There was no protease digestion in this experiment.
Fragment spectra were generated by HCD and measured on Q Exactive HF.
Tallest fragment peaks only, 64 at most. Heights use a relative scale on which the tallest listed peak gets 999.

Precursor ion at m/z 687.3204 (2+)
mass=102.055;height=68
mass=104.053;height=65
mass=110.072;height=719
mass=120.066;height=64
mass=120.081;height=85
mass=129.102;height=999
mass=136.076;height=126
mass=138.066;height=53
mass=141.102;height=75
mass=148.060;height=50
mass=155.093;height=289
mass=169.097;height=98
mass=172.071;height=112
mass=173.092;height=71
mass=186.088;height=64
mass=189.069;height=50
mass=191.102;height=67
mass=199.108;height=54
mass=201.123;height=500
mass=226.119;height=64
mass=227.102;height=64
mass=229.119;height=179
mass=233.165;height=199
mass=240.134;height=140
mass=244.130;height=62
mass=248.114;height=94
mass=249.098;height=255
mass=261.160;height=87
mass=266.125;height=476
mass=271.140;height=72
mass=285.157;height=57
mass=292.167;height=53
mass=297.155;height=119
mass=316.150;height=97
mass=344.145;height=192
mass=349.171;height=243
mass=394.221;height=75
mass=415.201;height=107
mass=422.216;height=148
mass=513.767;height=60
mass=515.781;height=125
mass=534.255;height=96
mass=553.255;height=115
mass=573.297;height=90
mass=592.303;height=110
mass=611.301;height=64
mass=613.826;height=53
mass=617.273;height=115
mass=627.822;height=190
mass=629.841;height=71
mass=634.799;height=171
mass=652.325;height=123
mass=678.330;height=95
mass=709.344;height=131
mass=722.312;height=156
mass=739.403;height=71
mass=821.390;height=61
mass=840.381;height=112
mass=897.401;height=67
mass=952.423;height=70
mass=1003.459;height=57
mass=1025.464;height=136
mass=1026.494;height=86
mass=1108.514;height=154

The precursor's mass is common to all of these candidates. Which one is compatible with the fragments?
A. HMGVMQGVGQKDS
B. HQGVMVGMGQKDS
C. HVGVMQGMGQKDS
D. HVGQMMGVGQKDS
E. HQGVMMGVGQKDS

HQGVMVGMGQKDS, listed as B. Ion types: b and y; matched: 6 for A, 15 for B, 9 for C, 10 for D and 12 for E.

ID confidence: 99%
Fragment annotation: 110.072 [Imm-H], 266.125 [b2], 249.098 [b2-NH3], 349.171 [y3], 634.799 [b12(2+)], 722.312 [y7], 1108.514 [y11], 422.216 [b4], 1025.464 [b10], 709.344 [b7], 652.325 [b6], 553.255 [b5], 840.381 [b8], 534.255 [y5], 248.114 [b2-H2O], 394.221 [a4], 952.423 [y9], 897.401 [b9], 104.053 [Imm-M], 821.390 [y8], 285.157 [int(QGV)]